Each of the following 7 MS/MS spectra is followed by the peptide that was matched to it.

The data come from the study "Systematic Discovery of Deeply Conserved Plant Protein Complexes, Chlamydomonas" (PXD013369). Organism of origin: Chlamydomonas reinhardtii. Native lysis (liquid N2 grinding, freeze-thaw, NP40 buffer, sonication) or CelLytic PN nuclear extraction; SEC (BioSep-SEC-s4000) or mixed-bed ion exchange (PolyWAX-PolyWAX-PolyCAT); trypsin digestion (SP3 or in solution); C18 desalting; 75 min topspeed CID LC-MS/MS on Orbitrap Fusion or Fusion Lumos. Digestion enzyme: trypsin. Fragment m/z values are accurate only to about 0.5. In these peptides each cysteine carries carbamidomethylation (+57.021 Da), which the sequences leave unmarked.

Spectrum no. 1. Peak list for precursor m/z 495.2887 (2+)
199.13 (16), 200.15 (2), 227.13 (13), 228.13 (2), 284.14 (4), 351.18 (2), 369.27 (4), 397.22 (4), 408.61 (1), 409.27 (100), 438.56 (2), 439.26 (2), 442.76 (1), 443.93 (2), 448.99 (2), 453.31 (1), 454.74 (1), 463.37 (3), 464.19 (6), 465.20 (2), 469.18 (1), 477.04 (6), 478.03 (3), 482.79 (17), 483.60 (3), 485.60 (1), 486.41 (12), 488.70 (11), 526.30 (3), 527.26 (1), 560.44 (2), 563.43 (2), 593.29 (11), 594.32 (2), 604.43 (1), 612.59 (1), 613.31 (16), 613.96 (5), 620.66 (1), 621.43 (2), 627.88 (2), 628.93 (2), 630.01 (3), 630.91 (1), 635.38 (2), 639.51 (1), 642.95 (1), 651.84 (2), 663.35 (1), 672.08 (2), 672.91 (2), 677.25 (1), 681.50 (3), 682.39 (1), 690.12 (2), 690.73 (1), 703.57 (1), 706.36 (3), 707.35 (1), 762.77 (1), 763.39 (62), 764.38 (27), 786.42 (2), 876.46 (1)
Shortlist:
#1 LIGLEIM(+15.99)GK (almost certain)
Annotation:
m/z 464.19: y4+
m/z 593.29: y5+
m/z 706.36: y6+
m/z 763.39: y7+
m/z 227.13: b2+
m/z 284.14: b3+
m/z 397.22: b4+
m/z 526.30: b5+
m/z 786.42: b7+
m/z 199.13: a2+
m/z 369.27: a4+
m/z 486.41: precursor-H2O++
m/z 465.20: y4+ isotope
m/z 527.26: b5+ isotope
m/z 594.32: y5+ isotope
m/z 707.35: y6+ isotope
m/z 764.38: y7+ isotope

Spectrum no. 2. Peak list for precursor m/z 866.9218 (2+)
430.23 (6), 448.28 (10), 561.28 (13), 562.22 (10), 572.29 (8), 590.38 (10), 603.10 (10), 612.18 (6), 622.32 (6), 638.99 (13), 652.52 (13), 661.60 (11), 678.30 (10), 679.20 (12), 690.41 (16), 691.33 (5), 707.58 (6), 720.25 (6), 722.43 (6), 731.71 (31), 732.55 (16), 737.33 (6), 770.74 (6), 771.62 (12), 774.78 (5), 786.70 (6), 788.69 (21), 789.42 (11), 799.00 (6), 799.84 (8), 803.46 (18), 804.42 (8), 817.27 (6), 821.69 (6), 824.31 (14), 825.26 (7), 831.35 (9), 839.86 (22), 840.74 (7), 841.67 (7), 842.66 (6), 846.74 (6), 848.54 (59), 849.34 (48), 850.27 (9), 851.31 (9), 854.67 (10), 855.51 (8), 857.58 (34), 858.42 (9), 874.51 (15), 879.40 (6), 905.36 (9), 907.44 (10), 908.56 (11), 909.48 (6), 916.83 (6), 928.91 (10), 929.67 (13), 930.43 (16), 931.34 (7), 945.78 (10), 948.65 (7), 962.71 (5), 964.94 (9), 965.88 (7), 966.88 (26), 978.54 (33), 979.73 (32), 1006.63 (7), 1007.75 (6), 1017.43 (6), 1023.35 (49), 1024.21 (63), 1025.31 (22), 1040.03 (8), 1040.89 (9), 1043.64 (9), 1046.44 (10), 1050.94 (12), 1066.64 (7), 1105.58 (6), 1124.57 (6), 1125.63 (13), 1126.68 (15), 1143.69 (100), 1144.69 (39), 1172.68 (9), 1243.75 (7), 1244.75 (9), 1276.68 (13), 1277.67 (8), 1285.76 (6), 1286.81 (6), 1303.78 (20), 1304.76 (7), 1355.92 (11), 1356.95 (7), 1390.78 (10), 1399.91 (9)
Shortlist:
#1 VGWSCPTAALELGTDR (almost certain)
Annotation:
m/z 448.28: y4+
m/z 561.28: y5+
m/z 690.41: y6+
m/z 803.46: y7+
m/z 874.51: y8+
m/z 1143.69: y11+
m/z 1303.78: y12+
m/z 652.52: y12++
m/z 1390.78: y13+
m/z 590.38: b5+
m/z 930.43: b9+
m/z 1043.64: b10+
m/z 1172.68: b11+
m/z 1125.63: y11-H2O+
m/z 1126.68: y11-NH3+
m/z 572.29: b5-H2O+
m/z 691.33: y6+ isotope
m/z 804.42: y7+ isotope
m/z 931.34: b9+ isotope
m/z 1144.69: y11+ isotope
m/z 1304.76: y12+ isotope

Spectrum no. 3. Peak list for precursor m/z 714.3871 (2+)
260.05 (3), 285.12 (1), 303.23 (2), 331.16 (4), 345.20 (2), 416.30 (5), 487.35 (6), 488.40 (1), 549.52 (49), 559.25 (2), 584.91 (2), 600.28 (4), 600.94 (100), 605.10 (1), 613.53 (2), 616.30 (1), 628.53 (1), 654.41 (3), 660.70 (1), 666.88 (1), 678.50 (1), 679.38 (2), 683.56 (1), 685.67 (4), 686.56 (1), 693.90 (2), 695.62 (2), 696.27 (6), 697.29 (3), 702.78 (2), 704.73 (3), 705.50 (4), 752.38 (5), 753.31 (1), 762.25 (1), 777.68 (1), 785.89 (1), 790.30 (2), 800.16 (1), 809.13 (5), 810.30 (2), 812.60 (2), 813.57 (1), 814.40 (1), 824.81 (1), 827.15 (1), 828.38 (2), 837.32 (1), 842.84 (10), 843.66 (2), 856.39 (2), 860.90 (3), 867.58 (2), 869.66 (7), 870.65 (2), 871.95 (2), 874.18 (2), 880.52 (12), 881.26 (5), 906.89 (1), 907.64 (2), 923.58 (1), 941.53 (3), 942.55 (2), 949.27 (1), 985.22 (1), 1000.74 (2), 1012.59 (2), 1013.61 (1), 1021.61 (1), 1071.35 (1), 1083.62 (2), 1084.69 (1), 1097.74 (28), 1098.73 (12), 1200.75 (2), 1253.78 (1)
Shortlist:
#1 SDGAPMGVLLAAAVR (almost certain)
Annotation:
m/z 345.20: y3+
m/z 416.30: y4+
m/z 487.35: y5+
m/z 600.28: y6+
m/z 812.60: y8+
m/z 869.66: y9+
m/z 1097.74: y11+
m/z 549.52: y11++
m/z 260.05: b3+
m/z 331.16: b4+
m/z 559.25: b6+
m/z 941.53: b10+
m/z 1012.59: b11+
m/z 705.50: precursor-H2O++
m/z 488.40: y5+ isotope
m/z 813.57: y8+ isotope
m/z 870.65: y9+ isotope
m/z 1013.61: b11+ isotope
m/z 1098.73: y11+ isotope

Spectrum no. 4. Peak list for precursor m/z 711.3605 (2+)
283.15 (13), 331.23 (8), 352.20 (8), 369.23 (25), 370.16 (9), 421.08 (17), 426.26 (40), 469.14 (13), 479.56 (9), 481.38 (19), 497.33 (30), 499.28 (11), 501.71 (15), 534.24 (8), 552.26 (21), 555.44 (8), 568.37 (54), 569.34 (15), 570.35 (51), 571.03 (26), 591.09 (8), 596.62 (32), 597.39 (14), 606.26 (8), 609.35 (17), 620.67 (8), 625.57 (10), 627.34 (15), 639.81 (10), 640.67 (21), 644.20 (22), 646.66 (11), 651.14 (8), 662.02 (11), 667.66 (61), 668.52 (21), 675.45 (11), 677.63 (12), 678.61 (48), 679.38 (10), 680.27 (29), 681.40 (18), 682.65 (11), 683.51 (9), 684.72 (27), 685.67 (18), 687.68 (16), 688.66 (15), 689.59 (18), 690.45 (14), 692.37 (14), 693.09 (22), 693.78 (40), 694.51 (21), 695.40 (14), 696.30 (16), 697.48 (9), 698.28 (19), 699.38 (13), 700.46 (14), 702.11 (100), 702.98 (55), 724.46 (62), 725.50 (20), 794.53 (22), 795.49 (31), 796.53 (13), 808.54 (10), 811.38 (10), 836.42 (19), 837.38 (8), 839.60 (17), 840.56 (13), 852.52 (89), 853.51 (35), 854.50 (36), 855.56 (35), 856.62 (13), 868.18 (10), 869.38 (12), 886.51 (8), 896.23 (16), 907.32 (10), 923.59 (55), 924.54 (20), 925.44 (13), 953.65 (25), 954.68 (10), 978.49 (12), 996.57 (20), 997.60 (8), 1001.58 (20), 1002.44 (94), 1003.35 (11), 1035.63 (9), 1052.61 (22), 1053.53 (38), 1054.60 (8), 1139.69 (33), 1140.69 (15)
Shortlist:
#1 GPGASEAGAGVAAGPPR (almost certain)
Annotation:
m/z 369.23: y3+
m/z 426.26: y4+
m/z 497.33: y5+
m/z 568.37: y6+
m/z 724.46: y8+
m/z 795.49: y9+
m/z 852.52: y10+
m/z 923.59: y11+
m/z 1052.61: y12+
m/z 1139.69: y13+
m/z 606.26: y14++
m/z 283.15: b4+
m/z 499.28: b6+
m/z 627.34: b8+
m/z 698.28: b9+
m/z 854.50: b11+
m/z 996.57: b13+
m/z 1053.53: b14+
m/z 552.26: b7-H2O+
m/z 609.35: b8-H2O+
m/z 836.42: b11-H2O+
m/z 978.49: b13-H2O+
m/z 352.20: b5-H2O+ or y3-NH3+
m/z 570.35: b7+ or y13++
m/z 702.11: precursor-H2O++
m/z 569.34: y6+ isotope
m/z 725.50: y8+ isotope
m/z 796.53: y9+ isotope
m/z 853.51: y10+ isotope
m/z 924.54: y11+ isotope
m/z 997.60: b13+ isotope
m/z 1054.60: b14+ isotope
m/z 1140.69: y13+ isotope

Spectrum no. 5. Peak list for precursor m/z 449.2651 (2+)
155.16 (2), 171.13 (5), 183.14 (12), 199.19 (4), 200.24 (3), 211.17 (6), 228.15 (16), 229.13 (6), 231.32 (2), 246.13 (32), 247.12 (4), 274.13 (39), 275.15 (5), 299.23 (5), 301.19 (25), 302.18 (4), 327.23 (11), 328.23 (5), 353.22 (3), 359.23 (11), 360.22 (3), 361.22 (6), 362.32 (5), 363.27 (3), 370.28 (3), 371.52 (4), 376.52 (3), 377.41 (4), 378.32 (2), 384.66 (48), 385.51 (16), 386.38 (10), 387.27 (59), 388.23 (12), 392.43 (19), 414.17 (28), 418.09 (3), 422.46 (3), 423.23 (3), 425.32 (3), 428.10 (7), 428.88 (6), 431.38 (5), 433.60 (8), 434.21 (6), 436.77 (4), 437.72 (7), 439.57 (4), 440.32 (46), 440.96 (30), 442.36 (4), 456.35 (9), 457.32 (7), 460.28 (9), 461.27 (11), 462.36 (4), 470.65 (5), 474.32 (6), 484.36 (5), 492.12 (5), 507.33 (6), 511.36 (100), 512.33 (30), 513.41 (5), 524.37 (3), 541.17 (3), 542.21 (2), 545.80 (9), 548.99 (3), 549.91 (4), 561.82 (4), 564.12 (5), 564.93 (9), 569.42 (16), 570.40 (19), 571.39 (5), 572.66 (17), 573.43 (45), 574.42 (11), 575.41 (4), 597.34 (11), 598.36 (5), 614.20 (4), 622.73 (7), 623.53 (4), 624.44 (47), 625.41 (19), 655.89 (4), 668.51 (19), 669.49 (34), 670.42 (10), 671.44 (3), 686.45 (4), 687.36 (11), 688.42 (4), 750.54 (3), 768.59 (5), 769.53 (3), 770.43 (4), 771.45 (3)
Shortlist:
#1 CLIPLPGK (highly likely)
Annotation:
m/z 301.19: y3+
m/z 414.17: y4+
m/z 511.36: y5+
m/z 624.44: y6+
m/z 274.13: b2+
m/z 387.27: b3+
m/z 484.36: b4+
m/z 597.34: b5+
m/z 246.13: a2+
m/z 359.23: a3+
m/z 440.32: precursor-H2O++
m/z 388.23: b3+ isotope
m/z 512.33: y5+ isotope
m/z 598.36: b5+ isotope
m/z 625.41: y6+ isotope

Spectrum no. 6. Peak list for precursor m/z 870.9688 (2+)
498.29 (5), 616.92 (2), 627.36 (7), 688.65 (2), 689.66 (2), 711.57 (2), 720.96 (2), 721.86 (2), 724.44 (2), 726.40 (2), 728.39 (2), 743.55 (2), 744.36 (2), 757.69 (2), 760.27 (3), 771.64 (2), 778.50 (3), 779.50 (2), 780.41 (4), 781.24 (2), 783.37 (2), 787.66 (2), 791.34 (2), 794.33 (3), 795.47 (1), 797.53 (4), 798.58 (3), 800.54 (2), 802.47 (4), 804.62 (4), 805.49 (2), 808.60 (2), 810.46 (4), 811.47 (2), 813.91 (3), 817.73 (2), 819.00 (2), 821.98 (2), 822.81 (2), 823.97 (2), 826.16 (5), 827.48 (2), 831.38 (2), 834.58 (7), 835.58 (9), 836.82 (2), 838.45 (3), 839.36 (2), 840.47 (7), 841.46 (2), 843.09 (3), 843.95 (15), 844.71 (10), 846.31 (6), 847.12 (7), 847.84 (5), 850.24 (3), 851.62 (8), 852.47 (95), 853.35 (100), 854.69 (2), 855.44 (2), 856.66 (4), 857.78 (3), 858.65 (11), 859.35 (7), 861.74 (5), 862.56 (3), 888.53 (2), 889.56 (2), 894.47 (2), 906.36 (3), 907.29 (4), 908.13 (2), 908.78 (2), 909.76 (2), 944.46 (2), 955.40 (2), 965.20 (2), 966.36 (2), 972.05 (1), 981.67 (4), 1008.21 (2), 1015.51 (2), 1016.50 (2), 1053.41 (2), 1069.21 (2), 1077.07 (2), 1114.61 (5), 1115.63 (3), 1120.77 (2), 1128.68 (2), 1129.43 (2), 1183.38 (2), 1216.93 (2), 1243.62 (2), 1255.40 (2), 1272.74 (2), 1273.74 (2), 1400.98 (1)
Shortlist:
#1 DPQGAGSFIAAVEPLLR (highly likely)
Annotation:
m/z 627.36: y5+
m/z 726.40: y6+
m/z 797.53: y7+
m/z 981.67: y9+
m/z 1272.74: y12+
m/z 760.27: b8+
m/z 1114.61: b12+
m/z 780.41: y7-NH3+
m/z 851.62: y8-NH3+
m/z 855.44: b9-H2O+
m/z 781.24: y7-NH3+ isotope
m/z 798.58: y7+ isotope
m/z 1115.63: b12+ isotope
m/z 1273.74: y12+ isotope

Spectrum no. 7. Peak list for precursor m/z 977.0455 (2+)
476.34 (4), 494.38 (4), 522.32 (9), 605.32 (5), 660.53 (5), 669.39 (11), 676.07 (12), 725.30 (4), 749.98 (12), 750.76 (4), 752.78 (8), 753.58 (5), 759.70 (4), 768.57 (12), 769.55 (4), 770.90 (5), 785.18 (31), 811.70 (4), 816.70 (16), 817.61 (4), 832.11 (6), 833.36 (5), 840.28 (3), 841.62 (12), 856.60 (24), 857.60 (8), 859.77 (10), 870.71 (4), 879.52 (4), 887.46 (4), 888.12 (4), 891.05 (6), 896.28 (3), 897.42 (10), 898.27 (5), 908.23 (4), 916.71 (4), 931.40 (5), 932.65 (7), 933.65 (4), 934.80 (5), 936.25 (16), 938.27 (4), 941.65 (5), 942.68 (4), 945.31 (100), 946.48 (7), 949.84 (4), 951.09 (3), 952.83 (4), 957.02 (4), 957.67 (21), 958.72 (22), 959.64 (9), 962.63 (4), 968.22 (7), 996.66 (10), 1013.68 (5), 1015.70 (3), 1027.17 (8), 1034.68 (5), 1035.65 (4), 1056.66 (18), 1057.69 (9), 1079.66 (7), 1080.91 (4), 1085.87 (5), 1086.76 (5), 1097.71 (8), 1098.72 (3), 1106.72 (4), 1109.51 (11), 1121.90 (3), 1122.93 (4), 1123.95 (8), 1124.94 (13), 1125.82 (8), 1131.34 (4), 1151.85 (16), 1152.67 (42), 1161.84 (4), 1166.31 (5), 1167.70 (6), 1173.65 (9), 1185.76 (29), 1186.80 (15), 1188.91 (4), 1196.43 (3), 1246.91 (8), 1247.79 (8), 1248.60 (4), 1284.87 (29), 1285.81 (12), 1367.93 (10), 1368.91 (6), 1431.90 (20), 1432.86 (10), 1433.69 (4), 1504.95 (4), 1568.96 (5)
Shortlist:
#1 ATVLHM(+15.99)VEVTPVLASTLR (almost certain)
Annotation:
m/z 476.34: y4+
m/z 660.53: y6+
m/z 856.60: y8+
m/z 957.67: y9+
m/z 1056.66: y10+
m/z 1185.76: y11+
m/z 1284.87: y12+
m/z 1431.90: y13+
m/z 1568.96: y14+
m/z 785.18: y14++
m/z 841.62: y15++
m/z 891.05: y16++
m/z 522.32: b5+
m/z 669.39: b6+
m/z 768.57: b7+
m/z 897.42: b8+
m/z 996.66: b9+
m/z 1097.71: b10+
m/z 1167.70: y11-H2O+
m/z 879.52: b8-H2O+
m/z 1079.66: b10-H2O+
m/z 494.38: a5+
m/z 769.55: b7+ isotope
m/z 857.60: y8+ isotope
m/z 898.27: b8+ isotope
m/z 1057.69: y10+ isotope
m/z 1098.72: b10+ isotope
m/z 1186.80: y11+ isotope
m/z 1285.81: y12+ isotope
m/z 1432.86: y13+ isotope